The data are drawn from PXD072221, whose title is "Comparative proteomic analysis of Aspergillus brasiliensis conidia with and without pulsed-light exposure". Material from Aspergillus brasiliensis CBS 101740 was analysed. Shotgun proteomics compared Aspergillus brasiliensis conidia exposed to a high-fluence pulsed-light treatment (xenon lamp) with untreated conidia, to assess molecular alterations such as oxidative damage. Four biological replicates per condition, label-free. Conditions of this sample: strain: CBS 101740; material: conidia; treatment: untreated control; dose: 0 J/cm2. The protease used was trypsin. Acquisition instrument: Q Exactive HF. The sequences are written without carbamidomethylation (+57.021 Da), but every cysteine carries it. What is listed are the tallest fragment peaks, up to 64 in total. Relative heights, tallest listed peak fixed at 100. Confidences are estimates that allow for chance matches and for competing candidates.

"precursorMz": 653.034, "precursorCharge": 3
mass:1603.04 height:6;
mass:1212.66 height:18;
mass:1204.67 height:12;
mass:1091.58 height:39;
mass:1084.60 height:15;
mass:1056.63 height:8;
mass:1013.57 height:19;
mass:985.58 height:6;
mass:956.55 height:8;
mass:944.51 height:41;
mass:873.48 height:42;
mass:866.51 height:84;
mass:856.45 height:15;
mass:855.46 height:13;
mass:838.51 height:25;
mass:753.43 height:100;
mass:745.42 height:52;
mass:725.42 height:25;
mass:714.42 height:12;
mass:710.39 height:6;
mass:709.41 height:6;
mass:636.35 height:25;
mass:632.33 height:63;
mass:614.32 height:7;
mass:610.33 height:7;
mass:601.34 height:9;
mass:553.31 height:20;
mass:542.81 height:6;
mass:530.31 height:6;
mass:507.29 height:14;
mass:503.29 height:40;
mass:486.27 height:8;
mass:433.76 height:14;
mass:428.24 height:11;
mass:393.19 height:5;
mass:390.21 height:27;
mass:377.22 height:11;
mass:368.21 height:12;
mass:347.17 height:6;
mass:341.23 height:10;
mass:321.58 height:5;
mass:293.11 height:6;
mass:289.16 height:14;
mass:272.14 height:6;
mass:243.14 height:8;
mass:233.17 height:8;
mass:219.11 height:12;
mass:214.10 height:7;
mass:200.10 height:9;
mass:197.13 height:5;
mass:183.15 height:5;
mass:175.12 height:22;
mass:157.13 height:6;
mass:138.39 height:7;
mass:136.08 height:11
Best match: RALPDTVLFAQLELTNR [confident]
Modifications: none | Theoretical neutral mass: 1956.0793 Da | Matched intensity: 82% | Residues the ladder does not order: R1-L3, P4-D5, T6-V7
Peak assignments: 753.43 (b7) | 866.51 (b8) | 632.33 (y5) | 745.42 (y6) | 873.48 (y7) | 944.51 (y8) | 503.29 (y4) | 1091.58 (y9) | 390.21 (y3) | 636.35 (b6-H2O) | 838.51 (a8) | 175.12 (y1) | 553.31 (b5) | 1013.57 (b9) | 1212.66 (b11) | 856.45 (y7-NH3) | 1084.60 (b10) | 289.16 (y2) | 433.76 (b8 2+) | 507.29 (b9 2+) | 855.46 (y7-H2O) | 219.11 (int. FA) | 368.21 (b7-H2O 2+) | 1204.67 (y10) | 377.22 (b7 2+) | 428.24 (y7-H2O 2+) | 341.23 (b3) | 200.10 (int. AQ) | 614.32 (y5-H2O) | 985.58 (a9) | 542.81 (b10 2+) | 272.14 (y2-NH3) | 347.17 (int. FAQ)